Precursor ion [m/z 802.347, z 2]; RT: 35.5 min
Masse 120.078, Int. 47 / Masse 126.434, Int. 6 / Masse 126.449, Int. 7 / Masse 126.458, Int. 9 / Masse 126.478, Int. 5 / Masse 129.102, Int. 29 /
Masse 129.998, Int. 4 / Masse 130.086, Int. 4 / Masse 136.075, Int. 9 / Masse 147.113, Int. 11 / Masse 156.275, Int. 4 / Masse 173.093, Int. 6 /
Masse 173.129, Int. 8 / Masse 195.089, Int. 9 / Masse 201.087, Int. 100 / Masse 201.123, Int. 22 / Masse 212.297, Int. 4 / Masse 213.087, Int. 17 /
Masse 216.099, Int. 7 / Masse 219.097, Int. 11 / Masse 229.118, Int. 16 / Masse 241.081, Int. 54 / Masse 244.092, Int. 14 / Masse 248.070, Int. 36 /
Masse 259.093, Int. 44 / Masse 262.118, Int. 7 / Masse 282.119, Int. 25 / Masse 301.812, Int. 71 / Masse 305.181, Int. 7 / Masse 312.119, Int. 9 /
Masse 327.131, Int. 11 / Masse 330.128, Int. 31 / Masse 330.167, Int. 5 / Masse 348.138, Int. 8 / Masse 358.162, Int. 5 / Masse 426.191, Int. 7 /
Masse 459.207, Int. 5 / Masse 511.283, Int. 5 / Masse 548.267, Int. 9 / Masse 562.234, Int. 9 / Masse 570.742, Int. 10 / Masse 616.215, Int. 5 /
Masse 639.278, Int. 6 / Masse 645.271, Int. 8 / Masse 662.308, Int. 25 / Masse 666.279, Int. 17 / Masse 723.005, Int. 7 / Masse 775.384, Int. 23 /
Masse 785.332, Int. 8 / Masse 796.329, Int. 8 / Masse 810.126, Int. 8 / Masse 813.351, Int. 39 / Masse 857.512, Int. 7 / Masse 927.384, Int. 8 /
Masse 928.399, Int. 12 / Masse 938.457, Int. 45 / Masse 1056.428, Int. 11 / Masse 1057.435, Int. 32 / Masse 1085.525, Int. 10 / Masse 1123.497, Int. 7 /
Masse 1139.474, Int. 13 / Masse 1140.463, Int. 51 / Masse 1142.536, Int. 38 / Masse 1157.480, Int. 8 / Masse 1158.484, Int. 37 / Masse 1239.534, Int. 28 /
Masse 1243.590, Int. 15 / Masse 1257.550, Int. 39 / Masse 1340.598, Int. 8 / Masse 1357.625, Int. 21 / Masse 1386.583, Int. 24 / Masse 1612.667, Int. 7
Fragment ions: 219.097 is y2; 348.138 is y3; 195.089 is b2; 282.119 is b3; 666.279 is b7; 813.351 is b8; 927.384 is b9; 1056.428 is b10; 1157.480 is b11; 201.087 is y2-18; 330.128 is y3-18; 1139.474 is b11-18; 1140.463 is b11-17; 570.742 is b11-17^2+; 1239.534 is b12-17; 358.162 is int(VEE); 459.207 is int(ETVE); 120.078 is imm. F
Top candidate: GHSPSEAFNETVEEA (almost certain)
Modifications: none; Elemental formula: C67H98N18O28; Theoretical neutral mass: 1602.6798 Da; Protein: Ketol-acid reductoisomerase, mitochondrial (SMACR_03111, A0A8S8ZUD5); Protein positions: 287-301; Taxon: Sordaria macrospora; Measured neutral mass: 1602.679 Da; Peptide ends: one end was not made by the enzyme; Order taken from the database: G1-H2, P4-A7, E14-A15

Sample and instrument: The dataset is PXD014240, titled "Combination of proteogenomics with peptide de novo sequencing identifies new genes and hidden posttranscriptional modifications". The sample was taken from Sordaria macrospora. Recorded for this sample: strain: R19027 (wild type); genotype: wild type; genome: PRJNA391581; material: mycelium; time: 7 days; medium: BMM liquid medium; method: trypsin digestion, pH 8. Enzyme: trypsin.